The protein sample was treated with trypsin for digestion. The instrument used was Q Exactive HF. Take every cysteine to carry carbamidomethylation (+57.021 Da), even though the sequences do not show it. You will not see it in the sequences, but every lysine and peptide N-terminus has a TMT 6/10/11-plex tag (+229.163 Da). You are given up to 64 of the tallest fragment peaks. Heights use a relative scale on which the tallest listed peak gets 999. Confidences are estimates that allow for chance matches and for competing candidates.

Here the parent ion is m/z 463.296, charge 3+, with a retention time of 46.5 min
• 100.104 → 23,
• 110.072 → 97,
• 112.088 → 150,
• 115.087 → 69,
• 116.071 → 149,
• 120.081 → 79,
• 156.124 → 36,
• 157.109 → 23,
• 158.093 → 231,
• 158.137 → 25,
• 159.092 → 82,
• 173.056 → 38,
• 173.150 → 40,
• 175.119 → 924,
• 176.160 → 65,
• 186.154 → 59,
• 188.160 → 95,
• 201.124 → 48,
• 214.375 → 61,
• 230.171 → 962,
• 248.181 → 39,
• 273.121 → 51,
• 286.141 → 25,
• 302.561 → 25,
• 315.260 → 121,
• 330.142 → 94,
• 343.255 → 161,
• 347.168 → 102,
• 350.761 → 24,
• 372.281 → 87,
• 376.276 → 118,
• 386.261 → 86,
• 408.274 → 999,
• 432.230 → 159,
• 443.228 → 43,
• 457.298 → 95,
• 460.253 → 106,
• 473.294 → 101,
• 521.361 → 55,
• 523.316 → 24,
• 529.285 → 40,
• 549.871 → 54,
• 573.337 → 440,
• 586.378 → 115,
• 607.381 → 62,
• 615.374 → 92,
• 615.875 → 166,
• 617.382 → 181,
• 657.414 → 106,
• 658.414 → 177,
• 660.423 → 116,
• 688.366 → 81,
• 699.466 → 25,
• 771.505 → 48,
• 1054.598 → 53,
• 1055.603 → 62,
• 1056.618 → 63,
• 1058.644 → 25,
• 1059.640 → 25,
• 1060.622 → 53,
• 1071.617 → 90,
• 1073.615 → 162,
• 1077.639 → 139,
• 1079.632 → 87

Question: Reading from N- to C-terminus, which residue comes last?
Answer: R, that is, arginine.

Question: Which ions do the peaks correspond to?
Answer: [(408.274, "b_3(2+)"), (230.171, "intact tag"), (175.119, "y_1"), (573.337, "y_5"), (158.093, "y_1-NH3"), (343.255, "b_1"), (112.088, "Imm-R-NH3"), (315.260, "a_1"), (586.378, "internal KDI"), (460.253, "y_4"), (347.168, "y_3"), (473.294, "internal KD"), (330.142, "y_3-NH3"), (688.366, "y_6"), (607.381, "b_7(2+)"), (521.361, "b_5(2+)"), (549.871, "b_6(2+)"), (273.121, "y_2-NH3"), (443.228, "y_4-NH3"), (173.056, "internal GD"), (286.141, "internal LGD"), (699.466, "internal KDIL"), (523.316, "y_7(2+)"), (350.761, "b_2(2+)"), (157.109, "y_1-H2O")]

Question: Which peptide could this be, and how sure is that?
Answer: IKDILGDR, 0.99

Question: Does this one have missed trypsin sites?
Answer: Missed cleavages: 1; C-terminal to K2.

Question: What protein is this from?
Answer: Amine oxidase [flavin-containing] B (Maob, Q8BW75), residues 221 to 228.

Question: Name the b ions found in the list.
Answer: b1, b2, b3, b5, b6 and b7.